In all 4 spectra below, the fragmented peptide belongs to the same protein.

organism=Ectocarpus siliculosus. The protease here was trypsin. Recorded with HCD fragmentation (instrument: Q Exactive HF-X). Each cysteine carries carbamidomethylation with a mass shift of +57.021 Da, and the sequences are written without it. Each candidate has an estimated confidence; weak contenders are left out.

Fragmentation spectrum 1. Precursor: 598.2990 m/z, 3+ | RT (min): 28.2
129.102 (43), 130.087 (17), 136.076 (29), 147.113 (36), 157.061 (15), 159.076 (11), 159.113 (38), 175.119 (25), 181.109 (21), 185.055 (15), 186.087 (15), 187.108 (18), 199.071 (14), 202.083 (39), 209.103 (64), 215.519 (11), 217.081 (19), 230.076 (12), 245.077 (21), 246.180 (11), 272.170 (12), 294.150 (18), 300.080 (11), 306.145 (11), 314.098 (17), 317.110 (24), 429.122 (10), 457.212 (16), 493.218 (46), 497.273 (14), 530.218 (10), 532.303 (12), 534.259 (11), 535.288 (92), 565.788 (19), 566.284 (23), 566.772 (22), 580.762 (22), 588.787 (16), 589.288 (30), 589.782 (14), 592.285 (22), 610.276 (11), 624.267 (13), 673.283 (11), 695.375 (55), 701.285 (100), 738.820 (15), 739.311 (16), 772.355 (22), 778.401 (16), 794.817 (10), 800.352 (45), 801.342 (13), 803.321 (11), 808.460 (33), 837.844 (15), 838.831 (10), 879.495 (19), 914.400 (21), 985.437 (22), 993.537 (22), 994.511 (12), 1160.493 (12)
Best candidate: RDEEGGGVNALYEQKK
Estimated confidence: 99%
Next best: n/a
Fragment ions:
y1-18	129.102
y1-17	130.087
imm Y	136.076
y1	147.113
b10^2+	493.218
y8^2+	497.273
b4	530.218
y4	532.303
internal LYEQ	534.259
precursor-18^3+	592.285
y5	695.375
b7	701.285
a8	772.355
b8	800.352
y6	808.460
y7	879.495
b9	914.400
b10	985.437
y8	993.537

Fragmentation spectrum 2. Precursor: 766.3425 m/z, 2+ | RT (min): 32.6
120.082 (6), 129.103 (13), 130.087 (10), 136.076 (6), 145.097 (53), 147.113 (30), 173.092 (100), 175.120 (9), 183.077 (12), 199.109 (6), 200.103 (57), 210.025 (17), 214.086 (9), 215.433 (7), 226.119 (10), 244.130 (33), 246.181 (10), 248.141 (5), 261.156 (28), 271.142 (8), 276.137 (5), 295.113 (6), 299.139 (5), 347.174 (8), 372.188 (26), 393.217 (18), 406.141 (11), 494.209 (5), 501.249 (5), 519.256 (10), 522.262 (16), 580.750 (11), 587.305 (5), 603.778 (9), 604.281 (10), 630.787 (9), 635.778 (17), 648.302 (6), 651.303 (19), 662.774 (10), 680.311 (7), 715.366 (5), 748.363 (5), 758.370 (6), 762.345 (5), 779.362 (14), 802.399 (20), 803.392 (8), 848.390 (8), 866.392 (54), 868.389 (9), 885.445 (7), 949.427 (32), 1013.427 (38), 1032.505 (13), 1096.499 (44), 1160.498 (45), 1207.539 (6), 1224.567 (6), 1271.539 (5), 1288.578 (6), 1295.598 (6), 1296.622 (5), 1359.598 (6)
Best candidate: TAAQFM[+15.9949]SQEEM[+15.9949]VK
Estimated confidence: 99%
Next best: n/a
Fragment ions:
imm F	120.082
y1-18	129.103
y1-17	130.087
a2	145.097
y1	147.113
b2	173.092
internal AQ	200.103
b3-18	226.119
b3	244.130
y2	246.181
internal QF-28	248.141
internal AAQ	271.142
internal QF	276.137
internal FM[+15.9949]	295.113
internal AQF	347.174
b4	372.188
y3	393.217
internal AQFM[+15.9949]	494.209
b5-18	501.249
b5	519.256
y4	522.262
y9^2+	580.750
y5-64	587.305
y10-18^2+	635.778
y5	651.303
y6-64	715.366
y6	779.362
y7-64	802.399
y7-18	848.390
y7	866.392
y8-64	949.427
y8	1013.427
y9-64	1096.499
y9	1160.498
y10-17	1271.539
y11-64	1295.598
y11	1359.598

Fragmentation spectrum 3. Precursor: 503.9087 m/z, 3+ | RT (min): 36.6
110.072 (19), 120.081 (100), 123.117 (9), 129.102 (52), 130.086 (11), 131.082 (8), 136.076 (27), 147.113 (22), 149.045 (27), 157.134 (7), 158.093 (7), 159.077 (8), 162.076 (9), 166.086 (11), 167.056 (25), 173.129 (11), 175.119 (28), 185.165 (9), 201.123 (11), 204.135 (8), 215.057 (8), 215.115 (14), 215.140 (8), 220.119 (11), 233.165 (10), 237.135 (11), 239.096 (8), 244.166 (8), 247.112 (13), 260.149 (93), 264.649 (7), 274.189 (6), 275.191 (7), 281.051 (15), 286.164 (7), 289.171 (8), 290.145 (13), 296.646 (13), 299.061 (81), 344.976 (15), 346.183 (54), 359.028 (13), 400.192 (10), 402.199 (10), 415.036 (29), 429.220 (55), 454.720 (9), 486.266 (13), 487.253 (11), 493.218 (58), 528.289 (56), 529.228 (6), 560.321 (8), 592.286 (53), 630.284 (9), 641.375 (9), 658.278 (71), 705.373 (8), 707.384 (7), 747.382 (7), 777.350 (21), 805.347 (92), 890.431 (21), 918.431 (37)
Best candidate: RQDEEFIVM[+15.9949]GGGR
Estimated confidence: 99%
Next best: n/a
Fragment ions:
imm F	120.081
y1-17	158.093
y1	175.119
y2-17	215.115
y5^2+	247.112
y6-64^2+	264.649
y6^2+	296.646
y4	346.183
b3	400.192
y5-64	429.220
y5	493.218
y6-64	528.289
y6	592.286
a5	630.284
y7-64	641.375
b5	658.278
y7	705.373
a6	777.350
b6	805.347
a7	890.431
b7	918.431

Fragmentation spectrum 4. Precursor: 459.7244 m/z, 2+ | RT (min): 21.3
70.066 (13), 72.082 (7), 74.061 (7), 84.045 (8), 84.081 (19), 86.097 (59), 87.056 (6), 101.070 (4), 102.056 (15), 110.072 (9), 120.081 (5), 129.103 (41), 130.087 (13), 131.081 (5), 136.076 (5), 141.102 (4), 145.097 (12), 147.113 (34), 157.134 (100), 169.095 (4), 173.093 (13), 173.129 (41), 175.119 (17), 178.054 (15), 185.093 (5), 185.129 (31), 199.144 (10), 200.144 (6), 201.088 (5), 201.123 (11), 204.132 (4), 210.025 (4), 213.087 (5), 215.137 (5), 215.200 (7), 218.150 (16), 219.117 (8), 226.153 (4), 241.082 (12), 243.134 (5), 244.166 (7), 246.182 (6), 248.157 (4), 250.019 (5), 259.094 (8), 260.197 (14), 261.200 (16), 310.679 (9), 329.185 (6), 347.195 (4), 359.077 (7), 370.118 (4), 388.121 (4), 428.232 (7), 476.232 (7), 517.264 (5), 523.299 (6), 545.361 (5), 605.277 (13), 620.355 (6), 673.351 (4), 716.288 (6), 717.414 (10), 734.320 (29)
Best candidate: ALEEEEAK
Estimated confidence: 99%
Next best: n/a
Fragment ions:
imm E-18	84.045
imm K-17	84.081
imm L/I	86.097
imm E	102.056
y1-18	129.103
y1-17	130.087
y1	147.113
a2	157.134
internal EA-28	173.093
b2	185.129
internal EA	201.088
y2-17	201.123
internal LE-28	215.137
y2	218.150
internal EE-18	241.082
internal LE	243.134
internal EE	259.094
y3-18	329.185
y3	347.195
y4	476.232
y5	605.277
y6	734.320

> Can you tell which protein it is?
Uncharacterized protein (Esi_0006_0221, D8LQP1).

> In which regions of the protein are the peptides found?
TAAQFMSQEEMVK (154-166), RDEEGGGVNALYEQKK (207-222), ALEEEEAK (281-288), RQDEEFIVMGGGR (344-356).

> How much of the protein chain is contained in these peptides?
Covered: 50 of 617 residues = 8%.